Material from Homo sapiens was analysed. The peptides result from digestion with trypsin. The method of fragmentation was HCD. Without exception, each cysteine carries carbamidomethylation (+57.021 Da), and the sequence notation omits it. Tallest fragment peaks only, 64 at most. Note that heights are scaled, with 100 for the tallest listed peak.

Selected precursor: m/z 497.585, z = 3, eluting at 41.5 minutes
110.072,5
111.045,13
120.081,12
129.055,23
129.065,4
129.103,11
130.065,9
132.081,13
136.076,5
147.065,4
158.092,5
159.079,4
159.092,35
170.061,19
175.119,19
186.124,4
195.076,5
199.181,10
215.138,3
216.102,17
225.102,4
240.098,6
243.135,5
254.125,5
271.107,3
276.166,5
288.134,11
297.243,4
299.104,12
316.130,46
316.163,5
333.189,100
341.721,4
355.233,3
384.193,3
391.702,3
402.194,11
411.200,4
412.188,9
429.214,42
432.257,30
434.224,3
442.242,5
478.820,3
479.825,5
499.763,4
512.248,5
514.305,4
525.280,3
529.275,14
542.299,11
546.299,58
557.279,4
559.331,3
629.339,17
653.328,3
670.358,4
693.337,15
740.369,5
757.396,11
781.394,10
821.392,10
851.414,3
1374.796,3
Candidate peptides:
1. WELLQQM[Oxidation]NVGTR (99%)
PTMs: oxidation on M7; Chemical formula: C64H103N19O20S; Calculated mass: 1489.7347 Da; Source protein: Keratin, type II cytoskeletal 2 epidermal (KRT2, P35908); Location: 210-221; Observed mass: 1489.733 Da; Order not shown by the fragments: W1-E2
Fragment ions: y1-NH3 158.092, immonium W 159.092, y1 175.119, internal-EL-CO 215.138, internal-EL 243.135, y2 276.166, a2 288.134, b2 316.130, y3-NH3 316.163, y3 333.189, internal-LLQ 355.233, y7-H2O++ 402.194, y7++ 411.200, b3 429.214, y4 432.257, a4 514.305, y5-NH3 529.275, b4 542.299, y5 546.299, y6-CH4SO 629.339, b5-NH3 653.328, b5 670.358, y6 693.337, y7-CH4SO 757.396, b6-NH3 781.394, y7 821.392